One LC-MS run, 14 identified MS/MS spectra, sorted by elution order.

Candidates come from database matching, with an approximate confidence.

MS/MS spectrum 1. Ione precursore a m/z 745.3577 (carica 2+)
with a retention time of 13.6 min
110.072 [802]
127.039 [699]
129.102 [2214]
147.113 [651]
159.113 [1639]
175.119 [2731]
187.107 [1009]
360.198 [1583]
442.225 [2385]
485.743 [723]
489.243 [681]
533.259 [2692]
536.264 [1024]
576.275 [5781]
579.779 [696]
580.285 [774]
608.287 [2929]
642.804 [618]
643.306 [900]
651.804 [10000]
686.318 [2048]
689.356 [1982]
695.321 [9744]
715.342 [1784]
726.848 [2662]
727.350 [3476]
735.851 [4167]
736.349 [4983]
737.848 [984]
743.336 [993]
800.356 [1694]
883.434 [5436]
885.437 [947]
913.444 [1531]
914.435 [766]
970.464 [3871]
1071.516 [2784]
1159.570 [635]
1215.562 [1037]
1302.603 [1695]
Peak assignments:
y1 +R: 175.12
y3 +NA: 360.20
y4 +E: 489.24
y5 +S: 576.28
y6 +I: 689.36
y8 +HG: 883.43
y8++: 442.23
y9 +S: 970.46
y9++: 485.74
y10 +T: 1071.52
y10++: 536.26
y11++ +S: 579.78
y12 +G: 1215.56
y12++: 608.29
y13 +S: 1302.60
y13++: 651.80
y14++ +S: 695.32
b2 +VS: 187.11
b8: 743.34
b9 +G: 800.36
b10 +I: 913.44
y13-H2O++: 642.80
y14-H2O++: 686.32
a2: 159.11
a10: 885.44
parent-H2O++: 735.85
parent-NH3++: 736.35
H immonium: 110.07
y11++ M+1: 580.29
y13-H2O++ M+1: 643.31
Leading candidate: VSSGSTSHGISENAR as its M+1 isotope
Est. probability: 0.99
Elemental formula: C58H97N21O25
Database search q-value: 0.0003
Residues whose order the peaks leave open: N13-A14

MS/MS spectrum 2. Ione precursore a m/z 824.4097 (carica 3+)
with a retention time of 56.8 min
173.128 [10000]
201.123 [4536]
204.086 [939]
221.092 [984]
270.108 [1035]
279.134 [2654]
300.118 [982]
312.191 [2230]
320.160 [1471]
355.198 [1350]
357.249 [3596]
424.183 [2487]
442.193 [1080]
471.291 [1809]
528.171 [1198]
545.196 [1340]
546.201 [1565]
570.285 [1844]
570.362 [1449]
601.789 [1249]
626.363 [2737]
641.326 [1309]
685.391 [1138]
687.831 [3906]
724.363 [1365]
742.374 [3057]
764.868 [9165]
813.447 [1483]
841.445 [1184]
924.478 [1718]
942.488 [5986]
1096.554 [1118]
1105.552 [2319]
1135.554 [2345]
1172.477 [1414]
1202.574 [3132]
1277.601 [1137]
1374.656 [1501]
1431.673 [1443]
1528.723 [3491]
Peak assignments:
y3 +PIK: 357.25
y4 +N: 471.29
y5 +V: 570.36
y6 +D: 685.39
y7 +Q: 813.45
y9 +YE: 1105.55
y11 +GD: 1277.60
y12 +P: 1374.66
y12++: 687.83
y13 +G: 1431.67
y21++: 1135.55
b2 +TV: 201.12
b8: 841.45
b9 +T: 942.49
b11 +PG: 1096.55
b15: 1528.72
b15++: 764.87
y10-H2O: 1202.57
y10-H2O++: 601.79
b4-H2O: 355.20
b9-H2O: 924.48
a2: 173.13
internal PGD: 270.11
internal PGPGD: 424.18
internal PDQT: 442.19
Leading candidate: TVTAKPDQTPGPGDYEQDVNPIK as its M+1 isotope
Est. probability: 0.99
Elemental formula: C107H168N28O39
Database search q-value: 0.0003
Residues whose order the peaks leave open: T1-V2, T3-Q8, G13-D14, P21-K23

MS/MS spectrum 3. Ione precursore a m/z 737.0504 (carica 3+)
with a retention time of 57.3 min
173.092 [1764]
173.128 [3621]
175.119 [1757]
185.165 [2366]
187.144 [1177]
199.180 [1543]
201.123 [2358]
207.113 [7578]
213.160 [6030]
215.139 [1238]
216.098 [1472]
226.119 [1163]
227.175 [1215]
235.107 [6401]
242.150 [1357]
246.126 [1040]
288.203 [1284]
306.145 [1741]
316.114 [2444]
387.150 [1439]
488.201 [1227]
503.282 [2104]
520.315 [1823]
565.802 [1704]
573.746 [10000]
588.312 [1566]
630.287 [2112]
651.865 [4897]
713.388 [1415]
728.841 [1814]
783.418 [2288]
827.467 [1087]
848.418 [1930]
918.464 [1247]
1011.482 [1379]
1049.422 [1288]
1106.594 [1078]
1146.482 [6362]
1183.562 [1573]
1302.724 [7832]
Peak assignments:
y4: 520.32
y9: 1106.59
y11 +PV: 1302.72
y11++: 651.87
b2 +AY: 235.11
b3 +A: 306.15
y4-NH3: 503.28
a2: 207.11
internal AED: 316.11
internal AEDA: 387.15
Leading candidate: AYATAEDAIPVYSAHKPLYK as its M+1 isotope
Est. probability: 0.85
Alternative assignments: something unlisted, probability 0.15
Elemental formula: C103H154N24O30
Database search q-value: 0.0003
Residues whose order the peaks leave open: A1-Y2, T4-I9, P10-V11, Y12-K16, P17-K20

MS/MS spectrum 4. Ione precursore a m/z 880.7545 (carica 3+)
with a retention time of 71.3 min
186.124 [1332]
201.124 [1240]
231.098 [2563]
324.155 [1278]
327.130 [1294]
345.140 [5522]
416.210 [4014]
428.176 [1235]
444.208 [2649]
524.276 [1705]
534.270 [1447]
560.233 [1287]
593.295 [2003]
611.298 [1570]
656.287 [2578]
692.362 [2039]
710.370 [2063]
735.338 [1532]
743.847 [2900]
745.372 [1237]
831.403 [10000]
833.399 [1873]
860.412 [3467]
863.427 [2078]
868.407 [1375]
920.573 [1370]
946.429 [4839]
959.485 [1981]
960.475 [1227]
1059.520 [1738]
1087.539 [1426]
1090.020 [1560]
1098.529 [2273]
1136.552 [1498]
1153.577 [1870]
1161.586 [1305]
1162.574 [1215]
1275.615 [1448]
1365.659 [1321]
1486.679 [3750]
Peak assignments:
y4: 534.27
y7 +PAE: 831.40
y7++: 416.21
y8 +D: 946.43
y9 +L: 1059.52
y13: 1486.68
y13++: 743.85
y20++: 1098.53
b2 +TE: 231.10
b3 +N: 345.14
b4 +V: 444.21
b8: 868.41
b11 +VSV: 1153.58
b13 +PD: 1365.66
y13-NH3++: 735.34
y20-NH3++: 1090.02
b3-H2O: 327.13
b11-NH3: 1136.55
internal TV: 201.12
internal PPE: 324.16
internal PDNT: 428.18
internal PPETV: 524.28
internal PDNTLD: 656.29
Leading candidate: TENVPPETVSVPDNTLDPAEC[Carbamidomethyl]VQK as its M+1 isotope
Est. probability: 0.90
Elemental formula: C111H179N29O43S
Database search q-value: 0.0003
Residues whose order the peaks leave open: T1-E2, P5-T8, V9-V11, P12-D13, N14-T15, P18-E20, C21-K24

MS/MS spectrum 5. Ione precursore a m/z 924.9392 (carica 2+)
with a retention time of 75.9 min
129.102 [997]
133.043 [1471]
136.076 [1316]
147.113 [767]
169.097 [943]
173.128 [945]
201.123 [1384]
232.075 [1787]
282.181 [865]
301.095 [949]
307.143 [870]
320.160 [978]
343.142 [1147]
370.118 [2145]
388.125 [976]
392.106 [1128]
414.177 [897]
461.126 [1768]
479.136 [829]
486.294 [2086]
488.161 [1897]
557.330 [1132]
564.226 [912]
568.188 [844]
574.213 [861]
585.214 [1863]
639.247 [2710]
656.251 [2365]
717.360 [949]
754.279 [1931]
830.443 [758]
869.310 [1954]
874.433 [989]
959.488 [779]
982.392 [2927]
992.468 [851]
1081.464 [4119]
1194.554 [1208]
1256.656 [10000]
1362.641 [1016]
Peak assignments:
y1 +K: 147.11
y4 +PLE: 486.29
y5 +A: 557.33
y6 +C[Carbamidomethyl]: 717.36
y7 +L: 830.44
y8 +E: 959.49
y11 +PTV: 1256.66
b2 +AC[Carbamidomethyl]: 232.08
b3 +C[Carbamidomethyl]: 392.11
b4 +S: 479.14
y1-H2O: 129.10
b4-H2O: 461.13
b5-H2O: 574.21
internal APL: 282.18
C(cam) immonium: 133.04
Leading candidate: AC[Carbamidomethyl]C[Carbamidomethyl]SIPTVELC[Carbamidomethyl]APLEK as its M+1 isotope
Est. probability: 0.99
Elemental formula: C77H130N20O26S3
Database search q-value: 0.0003
Residues whose order the peaks leave open: A1-C2, P6-V8, P13-E15

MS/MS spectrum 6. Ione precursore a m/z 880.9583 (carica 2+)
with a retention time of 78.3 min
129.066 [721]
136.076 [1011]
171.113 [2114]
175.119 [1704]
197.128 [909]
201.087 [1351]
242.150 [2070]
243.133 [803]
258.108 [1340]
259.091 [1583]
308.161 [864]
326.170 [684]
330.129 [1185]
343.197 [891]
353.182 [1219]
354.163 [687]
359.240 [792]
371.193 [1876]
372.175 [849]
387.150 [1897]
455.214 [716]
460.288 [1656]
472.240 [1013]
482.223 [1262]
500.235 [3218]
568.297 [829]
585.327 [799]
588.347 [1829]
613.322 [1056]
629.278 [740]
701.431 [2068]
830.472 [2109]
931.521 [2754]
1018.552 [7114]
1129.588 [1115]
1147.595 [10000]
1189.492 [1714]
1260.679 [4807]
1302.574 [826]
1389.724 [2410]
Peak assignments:
y1 +R: 175.12
y3 +AL: 359.24
y4 +T: 460.29
y5 +Q: 588.35
y6 +L: 701.43
y7 +E: 830.47
y8 +T: 931.52
y9 +S: 1018.55
y10 +E: 1147.60
y11 +I: 1260.68
y12 +E: 1389.72
b2 +LG: 171.11
b3 +A: 242.15
b4 +E: 371.19
b5 +E: 500.24
b6 +I: 613.32
y10-H2O: 1129.59
b4-H2O: 353.18
b5-H2O: 482.22
a4: 343.20
a5: 472.24
a6: 585.33
internal GA: 129.07
internal AE: 201.09
internal EI: 243.13
internal GAE: 258.11
internal EE: 259.09
internal AEE: 330.13
internal EEI-H2O: 354.16
internal EEI: 372.18
internal GAEE: 387.15
Leading candidate: LGAEEIESTELQTALR as its M+1 isotope
Est. probability: 0.99
Elemental formula: C74H126N20O29
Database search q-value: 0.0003
Residues whose order the peaks leave open: L1-G2, A14-L15

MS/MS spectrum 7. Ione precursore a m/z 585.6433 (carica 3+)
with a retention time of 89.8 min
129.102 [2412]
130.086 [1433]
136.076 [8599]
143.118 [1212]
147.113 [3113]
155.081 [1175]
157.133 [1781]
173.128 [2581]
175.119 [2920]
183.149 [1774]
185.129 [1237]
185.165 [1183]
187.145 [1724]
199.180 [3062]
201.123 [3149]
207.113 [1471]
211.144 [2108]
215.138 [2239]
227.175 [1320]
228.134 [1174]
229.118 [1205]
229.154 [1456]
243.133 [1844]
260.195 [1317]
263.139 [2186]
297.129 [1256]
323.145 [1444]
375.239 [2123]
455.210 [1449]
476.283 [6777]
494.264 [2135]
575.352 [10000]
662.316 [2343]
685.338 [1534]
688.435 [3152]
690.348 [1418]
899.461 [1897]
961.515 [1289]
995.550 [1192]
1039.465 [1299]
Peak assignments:
y1 +R: 175.12
y3 +LS: 375.24
y4 +T: 476.28
y5 +V: 575.35
y6 +I: 688.44
y9 +GSY: 995.55
b6: 662.32
a2: 207.11
internal PG: 155.08
internal VT-CO: 173.13
internal LP-CO: 183.15
internal TL-CO: 187.15
internal VT: 201.12
internal LP: 211.14
internal TL: 215.14
internal NL: 228.13
Y immonium: 136.08
Leading candidate: FSAENLPGSYIVTLSR as its M+1 isotope
Est. probability: 0.90
Elemental formula: C79H124N20O25
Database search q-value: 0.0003
Residues whose order the peaks leave open: F1-L6, G8-Y10, L14-S15

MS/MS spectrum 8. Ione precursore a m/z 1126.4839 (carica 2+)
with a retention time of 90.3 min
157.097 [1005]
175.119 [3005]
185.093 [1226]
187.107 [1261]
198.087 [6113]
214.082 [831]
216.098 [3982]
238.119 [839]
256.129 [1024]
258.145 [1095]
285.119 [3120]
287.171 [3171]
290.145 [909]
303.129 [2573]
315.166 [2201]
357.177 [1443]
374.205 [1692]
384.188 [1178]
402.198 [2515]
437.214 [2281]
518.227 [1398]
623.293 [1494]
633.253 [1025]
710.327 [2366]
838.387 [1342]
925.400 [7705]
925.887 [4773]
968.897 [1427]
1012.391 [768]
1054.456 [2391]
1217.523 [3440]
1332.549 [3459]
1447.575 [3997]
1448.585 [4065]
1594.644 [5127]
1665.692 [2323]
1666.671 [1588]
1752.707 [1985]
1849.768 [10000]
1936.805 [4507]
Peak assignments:
y1 +R: 175.12
y2 +D: 290.15
y3 +F: 437.21
y4 +W: 623.29
y5 +S: 710.33
y6 +Q: 838.39
y8 +ES: 1054.46
y9 +Y: 1217.52
y10 +D: 1332.55
y11 +D: 1447.58
y12 +F: 1594.64
y13 +A: 1665.69
y14 +S: 1752.71
y15 +P: 1849.77
y16 +S: 1936.81
y16++: 968.90
b3 +GSA: 216.10
b4 +V: 315.17
b5 +S: 402.20
b3-H2O: 198.09
b5-H2O: 384.19
a4: 287.17
a5: 374.21
internal SP-CO: 157.10
internal SP: 185.09
internal VS: 187.11
internal PSA-H2O: 238.12
internal PSA: 256.13
internal SAV: 258.15
internal SQS-H2O: 285.12
internal SQS: 303.13
internal PSAFD: 518.23
internal PSAFDD: 633.25
y11 M+1: 1448.59
Leading candidate: GSAVSPSAFDDYESQSWFDR as its M+1 isotope
Est. probability: 0.99
Elemental formula: C99H135N25O36
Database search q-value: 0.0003
Residues whose order the peaks leave open: G1-A3, E13-S14

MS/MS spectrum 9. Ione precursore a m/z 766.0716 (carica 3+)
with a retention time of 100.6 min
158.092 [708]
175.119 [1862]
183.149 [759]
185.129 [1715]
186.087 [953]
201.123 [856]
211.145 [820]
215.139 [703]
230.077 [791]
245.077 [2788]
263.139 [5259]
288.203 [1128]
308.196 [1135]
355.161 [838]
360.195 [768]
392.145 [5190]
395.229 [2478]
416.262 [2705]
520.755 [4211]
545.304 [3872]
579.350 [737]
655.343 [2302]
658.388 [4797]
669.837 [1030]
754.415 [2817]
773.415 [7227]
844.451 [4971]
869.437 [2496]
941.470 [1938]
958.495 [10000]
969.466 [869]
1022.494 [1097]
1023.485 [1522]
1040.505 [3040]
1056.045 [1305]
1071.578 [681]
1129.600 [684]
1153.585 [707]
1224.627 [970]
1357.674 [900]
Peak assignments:
y1 +R: 175.12
y2 +L: 288.20
y3 +Q: 416.26
y4 +E: 545.30
y5 +L: 658.39
y6 +D: 773.42
y7 +A: 844.45
y8 +N: 958.50
y9 +L: 1071.58
y12 +DNG: 1357.67
y19++: 1056.05
b2 +AL: 185.13
b6: 579.35
b12: 1224.63
y1-NH3: 158.09
y8-NH3: 941.47
internal LP-CO: 183.15
internal NA: 186.09
internal LS: 201.12
internal LP: 211.15
internal DN: 230.08
internal YV: 263.14
internal LPP: 308.20
internal PPLS: 395.23
internal PPLSPY: 655.34
Leading candidate: ALPPLSPYVDNGLNADLEQLR as its M+1 isotope
Est. probability: 0.99
Elemental formula: C102H163N27O33
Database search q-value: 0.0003
Residues whose order the peaks leave open: A1-L2, P3-S6, P7-V9, D10-G12

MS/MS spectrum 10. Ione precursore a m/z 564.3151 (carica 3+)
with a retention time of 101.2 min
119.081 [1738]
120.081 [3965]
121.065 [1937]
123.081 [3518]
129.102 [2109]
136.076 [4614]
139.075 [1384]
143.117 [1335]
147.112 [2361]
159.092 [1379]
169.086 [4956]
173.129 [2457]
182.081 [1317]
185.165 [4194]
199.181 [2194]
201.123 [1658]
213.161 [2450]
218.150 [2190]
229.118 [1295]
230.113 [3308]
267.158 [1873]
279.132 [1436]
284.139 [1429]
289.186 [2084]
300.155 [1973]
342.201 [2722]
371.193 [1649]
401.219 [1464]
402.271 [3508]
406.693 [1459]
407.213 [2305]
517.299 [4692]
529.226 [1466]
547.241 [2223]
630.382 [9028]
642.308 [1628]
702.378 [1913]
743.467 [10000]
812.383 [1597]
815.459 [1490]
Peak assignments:
y1 +K: 147.11
y2 +A: 218.15
y3 +A: 289.19
y4 +L: 402.27
y5 +D: 517.30
y6 +I: 630.38
y7 +L: 743.47
b2 +TQ: 230.11
b5 +TES: 547.24
y1-H2O: 129.10
y2-NH3: 201.12
b5-H2O: 529.23
b6-H2O: 642.31
internal VL-CO: 185.17
internal VL: 213.16
internal ID: 229.12
internal DLA: 300.16
internal LID: 342.20
internal DLAA: 371.19
Leading candidate: TQTESLSTVLIDLAAK as its M+1 isotope
Est. probability: 0.99
Elemental formula: C73H128N18O27
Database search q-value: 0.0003
Residues whose order the peaks leave open: T1-Q2, T3-S5, L6-V9

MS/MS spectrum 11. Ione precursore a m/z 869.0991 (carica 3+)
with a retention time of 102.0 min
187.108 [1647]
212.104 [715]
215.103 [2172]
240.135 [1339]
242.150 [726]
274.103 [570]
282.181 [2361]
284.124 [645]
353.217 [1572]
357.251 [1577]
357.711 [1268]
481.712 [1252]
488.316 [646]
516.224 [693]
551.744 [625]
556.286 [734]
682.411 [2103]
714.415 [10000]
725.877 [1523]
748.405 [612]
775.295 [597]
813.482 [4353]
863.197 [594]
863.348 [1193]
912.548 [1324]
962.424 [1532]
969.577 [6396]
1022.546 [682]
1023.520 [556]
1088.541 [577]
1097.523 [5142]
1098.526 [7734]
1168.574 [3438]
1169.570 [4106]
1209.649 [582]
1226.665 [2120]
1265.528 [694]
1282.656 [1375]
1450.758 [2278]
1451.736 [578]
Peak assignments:
y4: 488.32
y6 +PE: 714.42
y6++: 357.71
y7 +V: 813.48
y8 +V: 912.55
y9 +G: 969.58
y11 +QE: 1226.67
b9: 863.35
b10 +V: 962.42
y11-NH3: 1209.65
b8-NH3: 775.30
internal AAV: 242.15
internal GVVP: 353.22
Leading candidate: FSGNEDAAAVC[Carbamidomethyl]AALQEGVVPETVLR as its M+2 isotope
Est. probability: 0.90
Elemental formula: C111H179N31O39S
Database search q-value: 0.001
Residues whose order the peaks leave open: F1-A9, C11-L14, Q15-E16, P20-E21, T22-R25

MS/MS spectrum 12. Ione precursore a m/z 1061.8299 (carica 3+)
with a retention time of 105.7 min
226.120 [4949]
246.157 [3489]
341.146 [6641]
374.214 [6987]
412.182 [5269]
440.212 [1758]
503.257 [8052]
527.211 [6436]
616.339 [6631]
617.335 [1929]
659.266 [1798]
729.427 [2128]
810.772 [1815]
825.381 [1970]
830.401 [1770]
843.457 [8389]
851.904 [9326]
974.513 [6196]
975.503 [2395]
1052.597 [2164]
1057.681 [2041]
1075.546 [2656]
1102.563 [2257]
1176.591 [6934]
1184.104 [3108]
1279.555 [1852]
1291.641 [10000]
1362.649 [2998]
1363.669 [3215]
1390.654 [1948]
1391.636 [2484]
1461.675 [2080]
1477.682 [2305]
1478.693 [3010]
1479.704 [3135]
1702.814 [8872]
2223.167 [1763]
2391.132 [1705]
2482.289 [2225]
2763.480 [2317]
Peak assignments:
y2 +AR: 246.16
y3 +Q: 374.21
y4 +E: 503.26
y5 +L: 616.34
y6 +L: 729.43
y7 +N: 843.46
y8 +M: 974.51
y9 +T: 1075.55
y10 +T: 1176.59
y11 +D: 1291.64
y12 +A: 1362.65
y13 +D: 1477.68
y15 +PQ: 1702.81
y15++: 851.90
b14: 1479.70
b5-H2O: 440.21
b13-H2O: 1390.65
b13-NH3: 1391.64
b14-H2O: 1461.68
internal PQ: 226.12
internal PQD: 341.15
internal APQD: 412.18
internal PQDAD: 527.21
y13 M+1: 1478.69
Leading candidate: EASLGPTFFNESQAPQDADTTMNLLEQAR as its M+2 isotope
Est. probability: 0.85
Alternative assignments: something unlisted, probability 0.15
Elemental formula: C135H209N37O50S
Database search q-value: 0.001
Residues whose order the peaks leave open: E1-A14, P15-Q16, A28-R29

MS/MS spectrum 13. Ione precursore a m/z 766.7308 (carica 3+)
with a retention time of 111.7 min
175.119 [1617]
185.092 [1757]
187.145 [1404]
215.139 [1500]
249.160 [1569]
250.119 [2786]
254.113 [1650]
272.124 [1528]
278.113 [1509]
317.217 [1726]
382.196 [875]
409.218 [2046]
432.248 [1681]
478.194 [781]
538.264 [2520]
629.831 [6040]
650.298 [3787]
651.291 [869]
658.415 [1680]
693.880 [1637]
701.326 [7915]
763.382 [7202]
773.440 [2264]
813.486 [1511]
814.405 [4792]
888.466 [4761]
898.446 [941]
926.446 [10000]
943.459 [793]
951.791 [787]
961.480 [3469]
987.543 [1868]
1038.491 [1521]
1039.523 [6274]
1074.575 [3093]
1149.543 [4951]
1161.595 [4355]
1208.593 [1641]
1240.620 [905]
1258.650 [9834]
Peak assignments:
y3 +GLK: 317.22
y4 +D: 432.25
y6 +LI: 658.42
y7 +D: 773.44
y8 +D: 888.47
y9 +V: 987.54
y10 +S: 1074.58
y11 +S: 1161.60
y12 +P: 1258.65
y12++: 629.83
b5: 650.30
b6 +I: 763.38
b6++: 382.20
b7 +Y: 926.45
b8 +I: 1039.52
y12-H2O: 1240.62
a7: 898.45
internal PS: 185.09
internal PSS-H2O: 254.11
internal PSS: 272.12
Leading candidate: KFDC[Carbamidomethyl]VIYIPSSVDDLIDGLK as its M+1 isotope
Est. probability: 0.99
Elemental formula: C104H165N23O33S
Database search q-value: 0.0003
Residues whose order the peaks leave open: K1-V5, G18-K20

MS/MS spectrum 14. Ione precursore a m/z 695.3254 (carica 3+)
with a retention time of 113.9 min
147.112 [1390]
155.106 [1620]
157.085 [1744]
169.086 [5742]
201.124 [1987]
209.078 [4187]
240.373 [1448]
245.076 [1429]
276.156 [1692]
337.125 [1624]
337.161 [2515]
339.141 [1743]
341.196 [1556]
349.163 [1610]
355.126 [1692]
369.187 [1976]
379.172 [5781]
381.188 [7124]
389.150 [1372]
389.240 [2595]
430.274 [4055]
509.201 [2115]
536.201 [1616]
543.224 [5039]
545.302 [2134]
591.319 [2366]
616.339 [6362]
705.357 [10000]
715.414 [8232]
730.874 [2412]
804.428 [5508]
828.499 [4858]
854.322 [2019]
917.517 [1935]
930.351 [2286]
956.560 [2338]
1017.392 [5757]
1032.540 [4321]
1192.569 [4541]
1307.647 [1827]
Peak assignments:
y1 +K: 147.11
y2 +E: 276.16
y3 +L: 389.24
y5 +AM: 591.32
y6 +N: 705.36
y7 +V: 804.43
y8 +L: 917.52
y9 +D: 1032.54
y10 +C[Carbamidomethyl]: 1192.57
b2 +ED: 245.08
b5 +AGY: 536.20
b4-H2O: 355.13
internal LC[Carbamidomethyl]D: 389.15
internal PGLC[Carbamidomethyl]D: 543.22
Leading candidate: EDAGYSPGLC[Carbamidomethyl]DLVNAMLEK as its M+2 isotope
Est. probability: 0.99
Elemental formula: C88H140N22O32S2
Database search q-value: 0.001
Residues whose order the peaks leave open: E1-D2, A3-Y5, S6-L9, A15-M16

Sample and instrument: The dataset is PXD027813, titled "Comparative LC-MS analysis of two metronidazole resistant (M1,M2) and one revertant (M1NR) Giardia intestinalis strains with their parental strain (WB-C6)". Species of origin: Giardia lamblia ATCC 50803. Trophozoites grown to 80% confluence in TYI-S-33, PBS-washed pellets lysed in octyl glucopyranoside/6 M urea, reduced, alkylated, on-filter trypsin digest; label-free 150 min C18 reversed-phase gradient on Q Exactive Plus Orbitrap. Recorded for this sample: material: trophozoite cells; medium: TYI-S-33; strain: WB-C6; genotype: parental, metronidazole sensitive. Cleaved with trypsin. These are HCD spectra acquired on Q Exactive Plus.